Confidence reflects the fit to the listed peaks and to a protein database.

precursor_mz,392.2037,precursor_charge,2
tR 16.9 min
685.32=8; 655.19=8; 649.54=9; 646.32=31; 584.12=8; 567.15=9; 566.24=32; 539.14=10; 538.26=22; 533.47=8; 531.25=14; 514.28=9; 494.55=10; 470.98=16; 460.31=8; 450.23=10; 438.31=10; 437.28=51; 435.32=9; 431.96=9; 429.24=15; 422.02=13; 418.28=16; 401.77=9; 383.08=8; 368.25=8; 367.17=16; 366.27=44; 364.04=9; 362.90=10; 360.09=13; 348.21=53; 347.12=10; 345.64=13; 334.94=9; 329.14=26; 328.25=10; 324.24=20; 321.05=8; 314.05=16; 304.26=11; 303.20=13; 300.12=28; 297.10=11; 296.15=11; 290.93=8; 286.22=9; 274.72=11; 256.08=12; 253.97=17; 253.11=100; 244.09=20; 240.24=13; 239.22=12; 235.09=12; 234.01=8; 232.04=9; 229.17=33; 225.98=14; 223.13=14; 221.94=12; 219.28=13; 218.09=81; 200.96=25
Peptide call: HDLAEAK
Confidence: 99%
PTMs: none | Precursor error: +0.7 ppm | Bond coverage: 5 of 6 | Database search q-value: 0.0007 | Precursor neutral mass: 782.393 Da | Order not fixed by the main ion series: A6-K7
Identified fragments: {"218.09": "y2", "347.12": "y3", "418.28": "y4", "531.25": "y5", "646.32": "y6", "253.11": "b2", "366.27": "b3", "437.28": "b4", "566.24": "b5", "235.09": "b2-H2O", "348.21": "b3-H2O", "438.31": "b4 iso1", "567.15": "b5 iso1"}

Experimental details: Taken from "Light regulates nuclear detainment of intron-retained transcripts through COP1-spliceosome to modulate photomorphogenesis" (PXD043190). The biological source of the sample is Arabidopsis thaliana. Sample conditions: genotype: DCS6 overexpression (YFP tag); treatment: immunoprecipitation bait DCS6 (YFP tag). The peptides result from digestion with trypsin. MS/MS on Orbitrap Fusion, fragmentation by HCD. Fragment masses are of low resolution, good to about 0.5 m/z.